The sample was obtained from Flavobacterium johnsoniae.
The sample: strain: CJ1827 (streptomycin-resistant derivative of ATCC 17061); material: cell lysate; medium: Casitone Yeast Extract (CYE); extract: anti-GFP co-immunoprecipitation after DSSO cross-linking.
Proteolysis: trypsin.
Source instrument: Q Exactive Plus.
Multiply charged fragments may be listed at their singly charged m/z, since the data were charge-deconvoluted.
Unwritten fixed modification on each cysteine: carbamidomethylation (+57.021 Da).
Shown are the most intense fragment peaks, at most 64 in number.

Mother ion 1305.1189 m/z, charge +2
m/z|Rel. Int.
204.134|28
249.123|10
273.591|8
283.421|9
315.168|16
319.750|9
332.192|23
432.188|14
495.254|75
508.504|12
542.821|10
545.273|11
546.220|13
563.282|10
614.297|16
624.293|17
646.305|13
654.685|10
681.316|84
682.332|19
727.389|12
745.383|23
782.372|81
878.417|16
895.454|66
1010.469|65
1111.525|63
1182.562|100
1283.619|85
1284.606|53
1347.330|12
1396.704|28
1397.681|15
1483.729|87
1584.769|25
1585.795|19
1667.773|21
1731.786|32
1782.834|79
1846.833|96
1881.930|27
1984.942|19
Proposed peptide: LTGGSFTVDM(ox)TSLTATDLTGEYQGK (99%)
Modifications: oxidation on M10
Precursor mass error: +0.7 ppm
Share of listed intensity explained: 78%
Backbone bonds with an ion: 17 of 24
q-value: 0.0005
Species: Flavobacterium johnsoniae
Neutral mass: 2608.223 Da
Order taken from the database: L1-F6, T7-V8, G24-K25
Ion assignments:
y2: 204.13
int(FT): 249.12
y3-17: 315.17
y3: 332.19
y4: 495.25
b6-18: 545.27
b6: 563.28
y5: 624.29
y6: 681.32
b8-18: 745.38
y7: 782.37
b9: 878.42
y8: 895.45
y9: 1010.47
y10: 1111.53
y11: 1182.56
y12: 1283.62
y13: 1396.70
y14: 1483.73
y15: 1584.77
y16: 1731.79
y17-64: 1782.83
y17: 1846.83